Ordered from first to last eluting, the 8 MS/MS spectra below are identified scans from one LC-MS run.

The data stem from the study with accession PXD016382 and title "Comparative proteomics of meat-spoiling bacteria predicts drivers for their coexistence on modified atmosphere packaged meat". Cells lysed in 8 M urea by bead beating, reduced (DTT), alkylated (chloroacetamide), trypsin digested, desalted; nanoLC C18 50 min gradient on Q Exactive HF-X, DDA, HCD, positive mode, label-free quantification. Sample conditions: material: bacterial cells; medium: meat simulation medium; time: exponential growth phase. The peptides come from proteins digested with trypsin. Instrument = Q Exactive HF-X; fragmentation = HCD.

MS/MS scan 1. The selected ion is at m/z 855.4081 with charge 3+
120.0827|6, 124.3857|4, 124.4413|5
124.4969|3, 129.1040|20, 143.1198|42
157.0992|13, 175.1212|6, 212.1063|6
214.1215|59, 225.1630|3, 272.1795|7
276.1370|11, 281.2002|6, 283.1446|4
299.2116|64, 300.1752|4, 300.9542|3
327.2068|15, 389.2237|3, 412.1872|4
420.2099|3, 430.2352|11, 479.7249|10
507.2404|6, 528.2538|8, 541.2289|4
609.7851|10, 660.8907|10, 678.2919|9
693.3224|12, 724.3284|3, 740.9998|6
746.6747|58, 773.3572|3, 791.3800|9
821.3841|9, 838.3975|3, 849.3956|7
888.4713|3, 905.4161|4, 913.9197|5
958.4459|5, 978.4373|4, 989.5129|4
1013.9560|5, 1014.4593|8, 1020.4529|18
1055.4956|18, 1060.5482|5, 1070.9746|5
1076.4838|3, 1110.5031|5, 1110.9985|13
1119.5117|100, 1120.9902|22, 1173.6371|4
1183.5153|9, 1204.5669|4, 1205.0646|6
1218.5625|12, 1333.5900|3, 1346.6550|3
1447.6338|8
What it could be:
1. GVGIPNAEEHINDYPHQWSGGMR - 99%
What each peak is:
120.0827|6 "none", 124.3857|4 "none", 124.4413|5 "none"
124.4969|3 "none", 129.1040|20 "a2", 143.1198|42 "none"
157.0992|13 "b2", 175.1212|6 "y1", 212.1063|6 "internal PN"
214.1215|59 "b3", 225.1630|3 "none", 272.1795|7 "none"
276.1370|11 "none", 281.2002|6 "none", 283.1446|4 "internal PNA"
299.2116|64 "a4", 300.1752|4 "none", 300.9542|3 "none"
327.2068|15 "b4", 389.2237|3 "none", 412.1872|4 "internal PNAE"
420.2099|3 "y4", 430.2352|11 "none", 479.7249|10 "y8++"
507.2404|6 "y5", 528.2538|8 "y9++", 541.2289|4 "internal PNAEE"
609.7851|10 "y10++", 660.8907|10 "none", 678.2919|9 "internal PNAEEH"
693.3224|12 "y6", 724.3284|3 "y12++", 740.9998|6 "none"
746.6747|58 "none", 773.3572|3 "none", 791.3800|9 "none"
821.3841|9 "y7", 838.3975|3 "none", 849.3956|7 "y14++"
888.4713|3 "none", 905.4161|4 "none", 913.9197|5 "y15++"
958.4459|5 "y8", 978.4373|4 "y16++", 989.5129|4 "none"
1013.9560|5 "y17++", 1014.4593|8 "y17++ isotope", 1020.4529|18 "none"
1055.4956|18 "y9", 1060.5482|5 "none", 1070.9746|5 "y18++"
1076.4838|3 "none", 1110.5031|5 "y19-H2O++", 1110.9985|13 "y19-NH3++"
1119.5117|100 "y19++", 1120.9902|22 "none", 1173.6371|4 "none"
1183.5153|9 "none", 1204.5669|4 "y21++", 1205.0646|6 "y21++ isotope"
1218.5625|12 "y10", 1333.5900|3 "y11", 1346.6550|3 "b13"
1447.6338|8 "y12"

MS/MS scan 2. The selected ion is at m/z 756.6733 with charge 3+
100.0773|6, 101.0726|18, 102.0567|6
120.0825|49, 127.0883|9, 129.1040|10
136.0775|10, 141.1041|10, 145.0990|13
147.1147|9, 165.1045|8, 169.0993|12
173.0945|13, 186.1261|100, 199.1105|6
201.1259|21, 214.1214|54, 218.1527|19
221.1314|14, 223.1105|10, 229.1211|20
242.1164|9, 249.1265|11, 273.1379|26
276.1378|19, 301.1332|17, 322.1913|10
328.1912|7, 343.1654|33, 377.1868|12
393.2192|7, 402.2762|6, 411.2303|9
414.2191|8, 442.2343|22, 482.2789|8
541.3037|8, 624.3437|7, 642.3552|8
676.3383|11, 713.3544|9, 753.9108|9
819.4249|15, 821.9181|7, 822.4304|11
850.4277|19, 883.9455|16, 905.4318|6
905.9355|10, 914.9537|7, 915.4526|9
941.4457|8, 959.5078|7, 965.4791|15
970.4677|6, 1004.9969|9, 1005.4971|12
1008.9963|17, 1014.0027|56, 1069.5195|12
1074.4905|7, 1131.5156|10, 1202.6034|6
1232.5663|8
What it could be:
1. NWIESDQYTGPDMTNFGHR - 90%
What each peak is:
100.0773|6 "none", 101.0726|18 "imm(Q)", 102.0567|6 "imm(E)"
120.0825|49 "imm(F)", 127.0883|9 "none", 129.1040|10 "none"
136.0775|10 "imm(Y)", 141.1041|10 "none", 145.0990|13 "none"
147.1147|9 "none", 165.1045|8 "none", 169.0993|12 "none"
173.0945|13 "none", 186.1261|100 "none", 199.1105|6 "none"
201.1259|21 "none", 214.1214|54 "none", 218.1527|19 "none"
221.1314|14 "none", 223.1105|10 "none", 229.1211|20 "none"
242.1164|9 "none", 249.1265|11 "none", 273.1379|26 "a2"
276.1378|19 "none", 301.1332|17 "b2", 322.1913|10 "none"
328.1912|7 "none", 343.1654|33 "none", 377.1868|12 "none"
393.2192|7 "none", 402.2762|6 "none", 411.2303|9 "none"
414.2191|8 "b3", 442.2343|22 "none", 482.2789|8 "none"
541.3037|8 "none", 624.3437|7 "none", 642.3552|8 "none"
676.3383|11 "none", 713.3544|9 "y6-H2O", 753.9108|9 "none"
819.4249|15 "none", 821.9181|7 "none", 822.4304|11 "none"
850.4277|19 "none", 883.9455|16 "none", 905.4318|6 "none"
905.9355|10 "none", 914.9537|7 "none", 915.4526|9 "none"
941.4457|8 "none", 959.5078|7 "none", 965.4791|15 "none"
970.4677|6 "none", 1004.9969|9 "none", 1005.4971|12 "none"
1008.9963|17 "none", 1014.0027|56 "none", 1069.5195|12 "none"
1074.4905|7 "y9", 1131.5156|10 "y10", 1202.6034|6 "none"
1232.5663|8 "y11"

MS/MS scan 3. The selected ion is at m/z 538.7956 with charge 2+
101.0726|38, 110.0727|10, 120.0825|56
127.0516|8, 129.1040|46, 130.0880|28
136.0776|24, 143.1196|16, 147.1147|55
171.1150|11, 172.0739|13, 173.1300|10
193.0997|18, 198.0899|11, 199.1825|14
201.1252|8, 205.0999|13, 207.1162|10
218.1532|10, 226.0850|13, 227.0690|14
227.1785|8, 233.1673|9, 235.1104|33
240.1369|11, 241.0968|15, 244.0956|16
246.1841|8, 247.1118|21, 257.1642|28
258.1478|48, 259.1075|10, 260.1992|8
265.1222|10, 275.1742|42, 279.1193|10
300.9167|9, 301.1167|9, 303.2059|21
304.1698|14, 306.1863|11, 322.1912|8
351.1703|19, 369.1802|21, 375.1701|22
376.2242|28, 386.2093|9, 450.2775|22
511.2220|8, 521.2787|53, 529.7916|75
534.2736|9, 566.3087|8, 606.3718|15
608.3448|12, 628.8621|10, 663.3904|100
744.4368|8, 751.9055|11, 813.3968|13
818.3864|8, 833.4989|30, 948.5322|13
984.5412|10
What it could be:
1. QDGLGGVFGVK - 99%
What each peak is:
101.0726|38 "a1", 110.0727|10 "none", 120.0825|56 "imm(F)"
127.0516|8 "none", 129.1040|46 "y1-H2O", 130.0880|28 "y1-NH3"
136.0776|24 "none", 143.1196|16 "internal GL-CO", 147.1147|55 "y1"
171.1150|11 "internal GL", 172.0739|13 "none", 173.1300|10 "none"
193.0997|18 "none", 198.0899|11 "none", 199.1825|14 "none"
201.1252|8 "none", 205.0999|13 "internal FG", 207.1162|10 "none"
218.1532|10 "none", 226.0850|13 "b2-H2O", 227.0690|14 "b2-NH3"
227.1785|8 "none", 233.1673|9 "none", 235.1104|33 "none"
240.1369|11 "none", 241.0968|15 "none", 244.0956|16 "b2"
246.1841|8 "y2", 247.1118|21 "none", 257.1642|28 "none"
258.1478|48 "none", 259.1075|10 "none", 260.1992|8 "none"
265.1222|10 "none", 275.1742|42 "y5++", 279.1193|10 "none"
300.9167|9 "none", 301.1167|9 "b3", 303.2059|21 "y3"
304.1698|14 "internal GVF", 306.1863|11 "none", 322.1912|8 "none"
351.1703|19 "none", 369.1802|21 "none", 375.1701|22 "none"
376.2242|28 "none", 386.2093|9 "none", 450.2775|22 "y4"
511.2220|8 "b6-NH3", 521.2787|53 "none", 529.7916|75 "parent-H2O++"
534.2736|9 "none", 566.3087|8 "none", 606.3718|15 "y6"
608.3448|12 "none", 628.8621|10 "none", 663.3904|100 "y7"
744.4368|8 "none", 751.9055|11 "none", 813.3968|13 "b9-H2O"
818.3864|8 "none", 833.4989|30 "y9", 948.5322|13 "y10"
984.5412|10 "none"

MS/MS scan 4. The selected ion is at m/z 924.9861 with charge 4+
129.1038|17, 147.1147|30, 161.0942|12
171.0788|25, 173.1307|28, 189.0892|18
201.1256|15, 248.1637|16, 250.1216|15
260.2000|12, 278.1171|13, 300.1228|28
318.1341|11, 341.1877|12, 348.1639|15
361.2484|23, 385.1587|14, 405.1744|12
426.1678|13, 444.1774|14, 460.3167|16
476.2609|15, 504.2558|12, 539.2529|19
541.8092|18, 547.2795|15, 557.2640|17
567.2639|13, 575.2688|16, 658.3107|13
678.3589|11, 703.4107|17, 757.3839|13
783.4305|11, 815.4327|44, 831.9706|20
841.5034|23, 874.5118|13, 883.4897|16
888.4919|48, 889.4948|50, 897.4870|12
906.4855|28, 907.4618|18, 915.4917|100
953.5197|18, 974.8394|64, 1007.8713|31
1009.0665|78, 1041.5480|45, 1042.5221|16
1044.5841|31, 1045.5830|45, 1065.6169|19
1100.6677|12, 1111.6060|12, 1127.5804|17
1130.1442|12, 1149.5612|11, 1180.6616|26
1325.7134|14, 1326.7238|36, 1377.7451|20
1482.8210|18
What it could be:
1. STESGLTVSM(ox)NDVTELPEKPAILADAHQQVATVTK - 90%
What each peak is:
129.1038|17 "y1-H2O", 147.1147|30 "y1", 161.0942|12 "a2"
171.0788|25 "b2-H2O", 173.1307|28 "none", 189.0892|18 "b2"
201.1256|15 "none", 248.1637|16 "y2", 250.1216|15 "none"
260.2000|12 "none", 278.1171|13 "none", 300.1228|28 "b3-H2O"
318.1341|11 "b3", 341.1877|12 "none", 348.1639|15 "none"
361.2484|23 "none", 385.1587|14 "none", 405.1744|12 "none"
426.1678|13 "none", 444.1774|14 "b5-H2O", 460.3167|16 "none"
476.2609|15 "none", 504.2558|12 "none", 539.2529|19 "none"
541.8092|18 "y10++", 547.2795|15 "a6", 557.2640|17 "b6-H2O"
567.2639|13 "none", 575.2688|16 "b6", 658.3107|13 "b7-H2O"
678.3589|11 "none", 703.4107|17 "none", 757.3839|13 "b8-H2O"
783.4305|11 "none", 815.4327|44 "none", 831.9706|20 "y16++"
841.5034|23 "none", 874.5118|13 "y8", 883.4897|16 "none"
888.4919|48 "none", 889.4948|50 "none", 897.4870|12 "none"
906.4855|28 "none", 907.4618|18 "none", 915.4917|100 "none"
953.5197|18 "none", 974.8394|64 "y27+++", 1007.8713|31 "y28+++"
1009.0665|78 "y19++", 1041.5480|45 "y29+++", 1042.5221|16 "none"
1044.5841|31 "none", 1045.5830|45 "none", 1065.6169|19 "y20++"
1100.6677|12 "none", 1111.6060|12 "none", 1127.5804|17 "none"
1130.1442|12 "y21++", 1149.5612|11 "none", 1180.6616|26 "y22++"
1325.7134|14 "none", 1326.7238|36 "none", 1377.7451|20 "none"
1482.8210|18 "none"

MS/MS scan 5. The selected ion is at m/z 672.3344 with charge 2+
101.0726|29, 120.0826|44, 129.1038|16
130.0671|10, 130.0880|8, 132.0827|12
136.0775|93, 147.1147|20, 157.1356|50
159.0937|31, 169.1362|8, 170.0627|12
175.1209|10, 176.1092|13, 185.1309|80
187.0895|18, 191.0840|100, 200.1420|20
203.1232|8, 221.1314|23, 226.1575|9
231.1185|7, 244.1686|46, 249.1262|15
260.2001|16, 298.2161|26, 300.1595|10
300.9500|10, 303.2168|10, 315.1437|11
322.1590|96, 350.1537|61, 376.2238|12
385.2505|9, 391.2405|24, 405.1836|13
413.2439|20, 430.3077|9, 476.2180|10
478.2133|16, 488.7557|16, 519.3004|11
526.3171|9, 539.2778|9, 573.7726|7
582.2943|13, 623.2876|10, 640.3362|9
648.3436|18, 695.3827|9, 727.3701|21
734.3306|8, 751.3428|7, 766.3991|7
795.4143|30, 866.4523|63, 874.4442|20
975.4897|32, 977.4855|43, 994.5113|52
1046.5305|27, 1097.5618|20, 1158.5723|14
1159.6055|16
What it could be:
1. YWQAFEQFPK - 99%
What each peak is:
101.0726|29 "imm(Q)", 120.0826|44 "imm(F)", 129.1038|16 "y1-H2O"
130.0671|10 "none", 130.0880|8 "y1-NH3", 132.0827|12 "none"
136.0775|93 "imm(Y)", 147.1147|20 "y1", 157.1356|50 "none"
159.0937|31 "imm(W)", 169.1362|8 "none", 170.0627|12 "none"
175.1209|10 "none", 176.1092|13 "none", 185.1309|80 "none"
187.0895|18 "none", 191.0840|100 "none", 200.1420|20 "none"
203.1232|8 "none", 221.1314|23 "none", 226.1575|9 "y2-H2O"
231.1185|7 "none", 244.1686|46 "y2", 249.1262|15 "none"
260.2001|16 "none", 298.2161|26 "none", 300.1595|10 "none"
300.9500|10 "none", 303.2168|10 "none", 315.1437|11 "none"
322.1590|96 "a2", 350.1537|61 "b2", 376.2238|12 "none"
385.2505|9 "none", 391.2405|24 "y3", 405.1836|13 "internal FEQ"
413.2439|20 "none", 430.3077|9 "none", 476.2180|10 "internal QAFE"
478.2133|16 "b3", 488.7557|16 "y8-H2O++", 519.3004|11 "y4"
526.3171|9 "none", 539.2778|9 "none", 573.7726|7 "none"
582.2943|13 "none", 623.2876|10 "none", 640.3362|9 "none"
648.3436|18 "y5", 695.3827|9 "none", 727.3701|21 "none"
734.3306|8 "none", 751.3428|7 "none", 766.3991|7 "none"
795.4143|30 "y6", 866.4523|63 "y7", 874.4442|20 "none"
975.4897|32 "none", 977.4855|43 "y8-NH3", 994.5113|52 "y8"
1046.5305|27 "none", 1097.5618|20 "none", 1158.5723|14 "none"
1159.6055|16 "none"

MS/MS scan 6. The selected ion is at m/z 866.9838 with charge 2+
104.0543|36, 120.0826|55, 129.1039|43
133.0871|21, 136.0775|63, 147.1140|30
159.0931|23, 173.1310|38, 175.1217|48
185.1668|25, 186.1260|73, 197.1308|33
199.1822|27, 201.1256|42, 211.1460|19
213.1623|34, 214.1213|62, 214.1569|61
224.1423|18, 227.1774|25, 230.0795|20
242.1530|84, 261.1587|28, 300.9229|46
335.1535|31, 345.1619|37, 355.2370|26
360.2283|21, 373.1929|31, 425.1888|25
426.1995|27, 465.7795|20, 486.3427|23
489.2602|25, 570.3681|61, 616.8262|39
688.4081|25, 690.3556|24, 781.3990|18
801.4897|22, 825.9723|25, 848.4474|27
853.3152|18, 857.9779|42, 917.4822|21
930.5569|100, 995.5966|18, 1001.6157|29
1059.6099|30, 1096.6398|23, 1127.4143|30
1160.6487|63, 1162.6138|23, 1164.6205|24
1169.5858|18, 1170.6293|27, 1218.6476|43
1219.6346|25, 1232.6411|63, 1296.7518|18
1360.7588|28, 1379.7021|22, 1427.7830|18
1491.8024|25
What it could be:
1. QLMSLTEPM(ox)SIVVIR - 90%
What each peak is:
104.0543|36 "imm(M)", 120.0826|55 "none", 129.1039|43 "none"
133.0871|21 "none", 136.0775|63 "none", 147.1140|30 "none"
159.0931|23 "none", 173.1310|38 "none", 175.1217|48 "y1"
185.1668|25 "none", 186.1260|73 "none", 197.1308|33 "none"
199.1822|27 "none", 201.1256|42 "none", 211.1460|19 "none"
213.1623|34 "none", 214.1213|62 "none", 214.1569|61 "a2"
224.1423|18 "b2-H2O", 227.1774|25 "none", 230.0795|20 "none"
242.1530|84 "b2", 261.1587|28 "none", 300.9229|46 "none"
335.1535|31 "none", 345.1619|37 "none", 355.2370|26 "none"
360.2283|21 "none", 373.1929|31 "b3", 425.1888|25 "none"
426.1995|27 "none", 465.7795|20 "y8++", 486.3427|23 "y4"
489.2602|25 "none", 570.3681|61 "none", 616.8262|39 "none"
688.4081|25 "none", 690.3556|24 "none", 781.3990|18 "none"
801.4897|22 "none", 825.9723|25 "none", 848.4474|27 "none"
853.3152|18 "none", 857.9779|42 "parent-H2O++", 917.4822|21 "none"
930.5569|100 "y8", 995.5966|18 "y9-CH4SO", 1001.6157|29 "none"
1059.6099|30 "y9", 1096.6398|23 "y10-CH4SO", 1127.4143|30 "none"
1160.6487|63 "y10", 1162.6138|23 "none", 1164.6205|24 "none"
1169.5858|18 "none", 1170.6293|27 "none", 1218.6476|43 "none"
1219.6346|25 "none", 1232.6411|63 "none", 1296.7518|18 "none"
1360.7588|28 "y12", 1379.7021|22 "none", 1427.7830|18 "none"
1491.8024|25 "y13"

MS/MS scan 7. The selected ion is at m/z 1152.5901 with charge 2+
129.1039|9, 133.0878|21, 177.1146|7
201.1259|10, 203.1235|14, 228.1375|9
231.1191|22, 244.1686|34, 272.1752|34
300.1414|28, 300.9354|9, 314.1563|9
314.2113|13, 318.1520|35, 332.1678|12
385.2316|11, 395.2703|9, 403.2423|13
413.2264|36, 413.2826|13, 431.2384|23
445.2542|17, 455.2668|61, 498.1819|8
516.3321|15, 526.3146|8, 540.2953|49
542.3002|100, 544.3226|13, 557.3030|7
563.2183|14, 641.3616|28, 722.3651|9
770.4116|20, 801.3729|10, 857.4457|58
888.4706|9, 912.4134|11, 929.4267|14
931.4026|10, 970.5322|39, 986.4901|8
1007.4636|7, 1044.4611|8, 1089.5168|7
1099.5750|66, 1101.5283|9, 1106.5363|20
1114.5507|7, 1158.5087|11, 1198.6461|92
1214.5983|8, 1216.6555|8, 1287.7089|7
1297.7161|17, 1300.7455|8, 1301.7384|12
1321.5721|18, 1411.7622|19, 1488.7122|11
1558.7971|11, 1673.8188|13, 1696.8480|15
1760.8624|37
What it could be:
1. VMSLLSDM(ox)NVVELSEVSPNPK - 99%
What each peak is:
129.1039|9 "y1-H2O", 133.0878|21 "none", 177.1146|7 "none"
201.1259|10 "internal SL", 203.1235|14 "a2", 228.1375|9 "none"
231.1191|22 "b2", 244.1686|34 "y2", 272.1752|34 "none"
300.1414|28 "b3-H2O", 300.9354|9 "none", 314.1563|9 "internal MSL-H2O"
314.2113|13 "internal SLL", 318.1520|35 "b3", 332.1678|12 "internal MSL"
385.2316|11 "none", 395.2703|9 "none", 403.2423|13 "a4"
413.2264|36 "b4-H2O", 413.2826|13 "none", 431.2384|23 "b4"
445.2542|17 "internal MSLL", 455.2668|61 "y4", 498.1819|8 "none"
516.3321|15 "none", 526.3146|8 "b5-H2O", 540.2953|49 "none"
542.3002|100 "y5", 544.3226|13 "b5", 557.3030|7 "none"
563.2183|14 "none", 641.3616|28 "none", 722.3651|9 "none"
770.4116|20 "y7", 801.3729|10 "none", 857.4457|58 "y8"
888.4706|9 "none", 912.4134|11 "none", 929.4267|14 "none"
931.4026|10 "none", 970.5322|39 "y9", 986.4901|8 "none"
1007.4636|7 "b9", 1044.4611|8 "none", 1089.5168|7 "b10-NH3"
1099.5750|66 "y10", 1101.5283|9 "none", 1106.5363|20 "b10"
1114.5507|7 "none", 1158.5087|11 "none", 1198.6461|92 "y11"
1214.5983|8 "none", 1216.6555|8 "none", 1287.7089|7 "none"
1297.7161|17 "y12", 1300.7455|8 "none", 1301.7384|12 "none"
1321.5721|18 "none", 1411.7622|19 "y13", 1488.7122|11 "none"
1558.7971|11 "y14", 1673.8188|13 "y15", 1696.8480|15 "none"
1760.8624|37 "y16"

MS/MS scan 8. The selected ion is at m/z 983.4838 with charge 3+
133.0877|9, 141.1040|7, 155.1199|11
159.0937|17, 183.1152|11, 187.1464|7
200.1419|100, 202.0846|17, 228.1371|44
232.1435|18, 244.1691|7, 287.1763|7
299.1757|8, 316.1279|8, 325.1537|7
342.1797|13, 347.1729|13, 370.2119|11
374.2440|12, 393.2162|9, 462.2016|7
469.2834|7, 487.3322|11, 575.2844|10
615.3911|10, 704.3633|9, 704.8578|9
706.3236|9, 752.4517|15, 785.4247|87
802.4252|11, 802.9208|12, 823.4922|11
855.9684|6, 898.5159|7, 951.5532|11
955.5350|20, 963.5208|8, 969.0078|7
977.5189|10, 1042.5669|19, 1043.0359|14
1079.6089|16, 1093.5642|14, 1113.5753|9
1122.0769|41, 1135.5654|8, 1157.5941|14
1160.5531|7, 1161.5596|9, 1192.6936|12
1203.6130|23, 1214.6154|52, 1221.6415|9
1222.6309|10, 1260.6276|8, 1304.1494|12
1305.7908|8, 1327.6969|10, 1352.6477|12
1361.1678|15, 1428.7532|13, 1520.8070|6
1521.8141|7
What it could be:
1. NINSNYGTMQDFEELLQQAHQLNLK - 90%
What each peak is:
133.0877|9 "none", 141.1040|7 "none", 155.1199|11 "none"
159.0937|17 "none", 183.1152|11 "none", 187.1464|7 "none"
200.1419|100 "a2", 202.0846|17 "internal NS", 228.1371|44 "b2"
232.1435|18 "none", 244.1691|7 "y4++", 287.1763|7 "none"
299.1757|8 "none", 316.1279|8 "internal NSN", 325.1537|7 "b3-NH3"
342.1797|13 "b3", 347.1729|13 "none", 370.2119|11 "internal LQQ"
374.2440|12 "y3", 393.2162|9 "none", 462.2016|7 "none"
469.2834|7 "internal QLNL", 487.3322|11 "y4", 575.2844|10 "none"
615.3911|10 "y5", 704.3633|9 "none", 704.8578|9 "none"
706.3236|9 "b6", 752.4517|15 "y6", 785.4247|87 "none"
802.4252|11 "none", 802.9208|12 "none", 823.4922|11 "y7"
855.9684|6 "y14++", 898.5159|7 "none", 951.5532|11 "y8"
955.5350|20 "none", 963.5208|8 "none", 969.0078|7 "y16-NH3++"
977.5189|10 "y16++", 1042.5669|19 "none", 1043.0359|14 "y17++"
1079.6089|16 "y9", 1093.5642|14 "y18++", 1113.5753|9 "y19-NH3++"
1122.0769|41 "y19++", 1135.5654|8 "none", 1157.5941|14 "none"
1160.5531|7 "none", 1161.5596|9 "none", 1192.6936|12 "y10"
1203.6130|23 "y20++", 1214.6154|52 "none", 1221.6415|9 "none"
1222.6309|10 "none", 1260.6276|8 "y21++", 1304.1494|12 "y22++"
1305.7908|8 "y11", 1327.6969|10 "none", 1352.6477|12 "y23-NH3++"
1361.1678|15 "y23++", 1428.7532|13 "none", 1520.8070|6 "none"
1521.8141|7 "none"